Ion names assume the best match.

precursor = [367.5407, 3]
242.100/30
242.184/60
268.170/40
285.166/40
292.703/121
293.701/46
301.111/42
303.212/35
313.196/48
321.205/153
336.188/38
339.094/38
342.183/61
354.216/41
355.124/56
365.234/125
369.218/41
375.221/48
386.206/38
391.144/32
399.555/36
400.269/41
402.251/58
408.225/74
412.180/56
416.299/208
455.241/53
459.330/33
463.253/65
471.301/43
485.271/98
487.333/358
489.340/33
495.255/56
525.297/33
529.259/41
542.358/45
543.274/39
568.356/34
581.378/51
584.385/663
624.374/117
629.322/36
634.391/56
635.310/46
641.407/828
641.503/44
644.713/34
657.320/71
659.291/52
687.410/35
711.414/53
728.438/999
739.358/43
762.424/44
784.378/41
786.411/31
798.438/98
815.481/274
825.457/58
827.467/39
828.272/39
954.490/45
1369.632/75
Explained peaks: 303.212 [y2 +KR], 416.299 [y3 +L], 487.333 [y4 +A], 584.385 [y5 +P], 641.407 [y6 +G], 321.205 [y6++], 728.438 [y7 +S], 815.481 [y8 +S], 624.374 [y6-NH3], 711.414 [y7-NH3], 798.438 [y8-NH3], 455.241 [b10-NH3++], 242.184 [int(LK)]
First choice: LGDSSGPALKR (99%)
Chemical formula: C46H81N15O16; Calculated mass: 1099.5986 Da; Matched intensity: 61%; Bonds covered: 7 of 10; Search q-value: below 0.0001; Precursor neutral mass: 1099.600 Da

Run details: Derived from Homo sapiens. Sample conditions: material: esophageal biopsy. The protease here was trypsin. Source instrument: timsTOF Pro 2.